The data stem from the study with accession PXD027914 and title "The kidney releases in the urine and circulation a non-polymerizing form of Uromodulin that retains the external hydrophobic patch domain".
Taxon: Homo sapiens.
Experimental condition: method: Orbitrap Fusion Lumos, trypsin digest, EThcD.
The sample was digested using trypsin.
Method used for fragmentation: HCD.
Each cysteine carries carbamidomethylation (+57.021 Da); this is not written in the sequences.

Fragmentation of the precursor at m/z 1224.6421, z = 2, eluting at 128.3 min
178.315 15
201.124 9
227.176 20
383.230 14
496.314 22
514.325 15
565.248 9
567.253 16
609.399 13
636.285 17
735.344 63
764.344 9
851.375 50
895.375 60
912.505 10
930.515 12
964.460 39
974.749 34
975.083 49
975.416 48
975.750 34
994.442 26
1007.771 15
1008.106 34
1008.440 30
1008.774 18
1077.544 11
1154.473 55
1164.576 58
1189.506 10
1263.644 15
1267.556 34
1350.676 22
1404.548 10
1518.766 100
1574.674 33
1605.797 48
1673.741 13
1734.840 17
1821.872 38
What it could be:
1. LLISSLSESPASVSILSQADN[Deamidated]TSK | 90%
Monoisotopic mass: 2447.2643 Da
Error: +2.2 ppm
Bond coverage: 15 of 23
Source protein: IgGFc-binding protein (FCGBP, Q9Y6R7)
Protein's organism: Homo sapiens
Order taken from the database: I3-S5, P10-A11, D20-K24
Marked peaks: 201.124 (int. IS), 227.176 (b2), 496.314 (b5-H2O), 514.325 (b5), 565.248 (y5), 609.399 (b6-H2O), 636.285 (y6), 764.344 (y7), 851.375 (y8), 912.505 (b9-H2O), 930.515 (b9), 964.460 (y9), 1077.544 (y10), 1164.576 (y11), 1263.644 (y12), 1350.676 (y13), 1518.766 (y15), 1605.797 (y16), 1734.840 (y17), 1821.872 (y18)